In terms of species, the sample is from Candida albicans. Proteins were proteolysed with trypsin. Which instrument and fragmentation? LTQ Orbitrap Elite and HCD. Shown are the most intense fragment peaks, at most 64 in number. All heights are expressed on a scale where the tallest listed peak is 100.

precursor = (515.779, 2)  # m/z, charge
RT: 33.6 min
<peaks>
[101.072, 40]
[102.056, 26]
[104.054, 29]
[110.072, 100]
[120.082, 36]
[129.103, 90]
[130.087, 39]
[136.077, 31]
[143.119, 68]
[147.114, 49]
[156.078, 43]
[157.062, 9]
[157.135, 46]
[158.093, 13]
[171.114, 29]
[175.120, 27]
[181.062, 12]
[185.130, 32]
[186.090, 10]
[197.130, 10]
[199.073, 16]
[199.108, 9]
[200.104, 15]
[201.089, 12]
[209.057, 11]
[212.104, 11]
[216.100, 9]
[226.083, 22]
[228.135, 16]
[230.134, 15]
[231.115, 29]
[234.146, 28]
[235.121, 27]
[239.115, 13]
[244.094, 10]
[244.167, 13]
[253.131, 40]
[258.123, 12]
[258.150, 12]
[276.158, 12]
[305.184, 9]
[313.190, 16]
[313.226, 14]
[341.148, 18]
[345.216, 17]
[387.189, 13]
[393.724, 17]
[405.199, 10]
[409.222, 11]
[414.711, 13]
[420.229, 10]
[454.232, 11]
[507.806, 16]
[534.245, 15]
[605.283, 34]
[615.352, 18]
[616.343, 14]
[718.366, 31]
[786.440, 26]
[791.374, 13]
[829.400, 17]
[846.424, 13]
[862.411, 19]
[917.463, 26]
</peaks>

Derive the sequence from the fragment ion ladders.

The precursor ion at m/z 515.779 carries charge 2+, so its neutral mass is 1029.543 Da.

Reading the y ions from the C-terminus, with water plus a proton (19.018) as the start:
y1 147.114: +128.096 = K
y2 276.158: +129.044 = E
y3 405.199: +129.041 = E
y4 534.245: +129.046 = E
y5 605.283: +71.038 = A
y6 718.366: +113.083 = L/I
y7 846.424: +128.058 = Q
y8 917.463: +71.039 = A
MH+ exceeds the last y ion by 113.09, corresponding to L/I

b ions read from the N-terminal end; the starting point is a proton (1.007):
b2 185.130: +184.123 = perhaps A + L/I (order unknown)
b3 313.190: +128.060 = Q

The assignment is IAQLAEEEK, and calculation gives its mass as 1029.534 Da. These steps cannot tell L from I.

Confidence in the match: secure, 99%
Interpreted peaks: 147.114 -> y1 | 276.158 -> y2 | 405.199 -> y3 | 534.245 -> y4 | 605.283 -> y5 | 718.366 -> y6 | 846.424 -> y7 | 917.463 -> y8 | 185.130 -> b2 | 313.190 -> b3 | 129.103 -> y1-H2O | 130.087 -> y1-NH3 | 258.150 -> y2-H2O | 387.189 -> y3-H2O | 829.400 -> y7-NH3 | 414.711 -> y7-H2O 2+ | 157.135 -> a2 | 101.072 -> immonium Q | 102.056 -> immonium E